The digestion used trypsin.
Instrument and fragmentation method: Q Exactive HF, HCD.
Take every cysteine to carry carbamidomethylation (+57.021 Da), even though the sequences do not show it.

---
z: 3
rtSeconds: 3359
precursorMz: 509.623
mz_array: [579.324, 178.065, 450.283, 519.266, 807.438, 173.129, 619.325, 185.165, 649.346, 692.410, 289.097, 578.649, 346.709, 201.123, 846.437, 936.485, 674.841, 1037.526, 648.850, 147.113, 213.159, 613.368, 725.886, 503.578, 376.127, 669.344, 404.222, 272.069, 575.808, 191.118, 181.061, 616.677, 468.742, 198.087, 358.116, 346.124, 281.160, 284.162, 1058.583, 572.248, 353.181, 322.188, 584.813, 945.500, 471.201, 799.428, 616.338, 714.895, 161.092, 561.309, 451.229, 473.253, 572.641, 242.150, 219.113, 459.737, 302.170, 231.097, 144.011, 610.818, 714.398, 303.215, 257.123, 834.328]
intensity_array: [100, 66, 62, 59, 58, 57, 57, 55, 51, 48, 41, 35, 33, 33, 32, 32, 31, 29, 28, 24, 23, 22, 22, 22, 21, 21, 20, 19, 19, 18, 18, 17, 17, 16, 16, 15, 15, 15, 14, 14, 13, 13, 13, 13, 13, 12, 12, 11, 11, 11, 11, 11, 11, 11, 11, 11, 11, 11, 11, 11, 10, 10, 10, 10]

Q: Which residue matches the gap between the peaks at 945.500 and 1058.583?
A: Gap 113.083: leucine or isoleucine (L/I), residue mass 113.084.

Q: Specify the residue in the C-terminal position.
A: K = lysine.

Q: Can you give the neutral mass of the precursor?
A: 1525.847 Da, found by subtracting 1.00728 from the m/z and multiplying the difference by 3.

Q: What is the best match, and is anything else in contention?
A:
1) VLQQLVEEDRLGK (99%)

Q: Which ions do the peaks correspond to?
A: 147.113 is y1; 846.437 is y7; 945.500 is y8; 473.253 is y8++; 1058.583 is y9; 714.398 is y12++; 213.159 is b2; 648.850 is y11-H2O++; 649.346 is y11-NH3++; 185.165 is a2; 714.895 is y12++ iso1
Likely also present: CQSLTEDLEFRK [z=3] - 289.097 is b2; 303.215 is y2; 376.127 is b3; 450.283 is y3; 579.324 is y4; 692.410 is y5; 807.438 is y6; 834.328 is b7; 1037.526 is y8